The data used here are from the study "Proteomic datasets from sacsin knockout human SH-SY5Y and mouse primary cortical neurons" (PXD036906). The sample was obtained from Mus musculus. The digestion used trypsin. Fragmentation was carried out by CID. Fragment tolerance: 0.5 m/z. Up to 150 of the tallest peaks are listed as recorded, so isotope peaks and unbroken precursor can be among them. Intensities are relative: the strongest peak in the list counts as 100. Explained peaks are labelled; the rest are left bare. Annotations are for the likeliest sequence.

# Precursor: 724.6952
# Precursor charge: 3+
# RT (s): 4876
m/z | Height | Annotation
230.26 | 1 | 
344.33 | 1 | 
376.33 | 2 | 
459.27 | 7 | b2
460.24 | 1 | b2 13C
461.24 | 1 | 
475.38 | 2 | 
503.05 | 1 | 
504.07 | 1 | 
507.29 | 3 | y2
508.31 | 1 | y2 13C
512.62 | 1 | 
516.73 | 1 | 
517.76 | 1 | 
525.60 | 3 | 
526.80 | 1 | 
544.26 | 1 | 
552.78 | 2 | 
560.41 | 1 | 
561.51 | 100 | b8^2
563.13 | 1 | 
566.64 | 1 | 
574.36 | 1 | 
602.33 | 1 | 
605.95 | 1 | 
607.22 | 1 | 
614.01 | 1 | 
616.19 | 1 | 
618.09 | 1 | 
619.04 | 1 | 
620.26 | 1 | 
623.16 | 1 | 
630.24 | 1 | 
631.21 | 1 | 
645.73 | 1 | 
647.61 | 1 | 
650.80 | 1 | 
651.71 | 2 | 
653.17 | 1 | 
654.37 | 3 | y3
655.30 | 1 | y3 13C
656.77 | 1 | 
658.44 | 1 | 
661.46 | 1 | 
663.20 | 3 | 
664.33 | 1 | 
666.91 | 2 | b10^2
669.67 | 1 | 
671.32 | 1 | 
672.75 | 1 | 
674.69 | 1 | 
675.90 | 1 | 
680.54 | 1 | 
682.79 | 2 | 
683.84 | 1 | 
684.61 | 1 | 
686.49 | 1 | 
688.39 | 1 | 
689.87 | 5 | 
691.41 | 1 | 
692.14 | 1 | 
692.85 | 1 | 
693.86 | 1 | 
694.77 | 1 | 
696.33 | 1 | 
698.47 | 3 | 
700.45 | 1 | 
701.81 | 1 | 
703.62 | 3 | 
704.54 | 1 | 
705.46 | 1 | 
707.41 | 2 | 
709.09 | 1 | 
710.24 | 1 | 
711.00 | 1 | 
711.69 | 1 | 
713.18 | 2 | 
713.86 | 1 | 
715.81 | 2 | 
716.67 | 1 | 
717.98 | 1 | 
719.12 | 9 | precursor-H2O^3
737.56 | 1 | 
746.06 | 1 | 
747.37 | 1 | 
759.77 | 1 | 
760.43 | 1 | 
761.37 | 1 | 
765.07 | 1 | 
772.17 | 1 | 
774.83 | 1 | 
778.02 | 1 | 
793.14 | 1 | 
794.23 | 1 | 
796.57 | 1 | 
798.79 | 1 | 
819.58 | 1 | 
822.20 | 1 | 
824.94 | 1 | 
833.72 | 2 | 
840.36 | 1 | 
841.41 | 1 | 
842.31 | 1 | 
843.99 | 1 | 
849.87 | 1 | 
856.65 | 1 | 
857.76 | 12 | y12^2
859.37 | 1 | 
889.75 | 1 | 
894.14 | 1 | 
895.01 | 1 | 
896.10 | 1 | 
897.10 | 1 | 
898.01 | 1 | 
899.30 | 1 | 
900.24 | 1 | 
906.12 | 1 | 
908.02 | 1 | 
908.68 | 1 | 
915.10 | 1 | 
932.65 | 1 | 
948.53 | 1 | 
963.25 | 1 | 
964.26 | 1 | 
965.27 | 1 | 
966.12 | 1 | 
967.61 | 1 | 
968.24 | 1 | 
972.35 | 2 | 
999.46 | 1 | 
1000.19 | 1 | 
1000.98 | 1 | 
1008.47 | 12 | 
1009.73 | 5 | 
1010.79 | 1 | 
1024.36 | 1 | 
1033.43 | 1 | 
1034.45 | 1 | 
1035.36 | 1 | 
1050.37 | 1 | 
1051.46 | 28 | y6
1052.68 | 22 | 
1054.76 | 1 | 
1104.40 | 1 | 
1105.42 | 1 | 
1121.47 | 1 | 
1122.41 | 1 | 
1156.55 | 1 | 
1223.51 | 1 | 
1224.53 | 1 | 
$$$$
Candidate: [+229.1629]-NDGNYRGDPNWFMK[+229.1629]
Match confidence: almost certain, 99%
PTMs: a TMT 6/10/11-plex tag on the N-terminus and a TMT 6/10/11-plex tag on K14
Theoretical neutral mass: 2171.0624 Da
Mass error: +0.6 ppm
Backbone bonds with an ion: 5 of 13
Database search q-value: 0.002
Protein match: Transgelin (Tagln, P37804)
Position in protein: 141-154
Taxon: Mus musculus
Order not shown by the fragments: N1-D2, G3-D8, P9-N10, M13-K14